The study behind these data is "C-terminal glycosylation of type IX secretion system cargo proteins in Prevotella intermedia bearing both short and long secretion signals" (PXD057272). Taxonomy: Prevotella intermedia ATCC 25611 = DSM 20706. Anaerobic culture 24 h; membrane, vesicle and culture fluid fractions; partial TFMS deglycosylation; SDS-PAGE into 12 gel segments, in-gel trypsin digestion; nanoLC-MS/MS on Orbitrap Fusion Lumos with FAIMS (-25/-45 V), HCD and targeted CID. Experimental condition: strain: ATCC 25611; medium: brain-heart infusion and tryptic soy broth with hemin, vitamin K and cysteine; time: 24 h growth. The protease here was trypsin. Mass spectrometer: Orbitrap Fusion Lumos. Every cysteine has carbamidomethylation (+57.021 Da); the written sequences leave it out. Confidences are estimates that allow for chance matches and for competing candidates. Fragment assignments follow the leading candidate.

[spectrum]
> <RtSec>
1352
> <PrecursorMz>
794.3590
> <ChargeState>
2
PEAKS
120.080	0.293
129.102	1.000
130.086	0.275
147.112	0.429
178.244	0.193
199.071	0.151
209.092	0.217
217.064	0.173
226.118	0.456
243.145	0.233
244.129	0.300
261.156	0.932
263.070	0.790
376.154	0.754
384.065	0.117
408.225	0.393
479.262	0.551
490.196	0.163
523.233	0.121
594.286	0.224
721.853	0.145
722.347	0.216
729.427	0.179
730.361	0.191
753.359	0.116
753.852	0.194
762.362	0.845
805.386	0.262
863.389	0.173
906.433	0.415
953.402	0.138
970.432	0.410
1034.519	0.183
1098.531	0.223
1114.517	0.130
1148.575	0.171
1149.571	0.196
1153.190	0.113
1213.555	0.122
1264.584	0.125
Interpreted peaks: 147.112 -> y1; 261.156 -> y2; 408.225 -> y3; 479.262 -> y4; 594.286 -> y5; 722.347 -> y6; 970.432 -> y8; 1098.531 -> y9; 263.070 -> b2; 376.154 -> b3; 490.196 -> b4; 129.102 -> y1-H2O; 130.086 -> y1-NH3; 243.145 -> y2-H2O; 244.129 -> y2-NH3; 805.386 -> y7-CH4SO; 906.433 -> y8-CH4SO; 953.402 -> y8-NH3; 1148.575 -> y10-CH4SO; 199.071 -> b2-CH4SO; 762.362 -> precursor-CH4SO^2; 120.080 -> F immonium; 1149.571 -> y10-CH4SO isotope
Peptide matches:
  M[+15.9949]DINKTM[+15.9949]QDAFNK (prob. 0.99)
Modifications: oxidation on M1 and oxidation on M7
Molecular formula: C65H106N18O24S2
Mass error: -2.2 ppm
Measured neutral mass: 1586.703 Da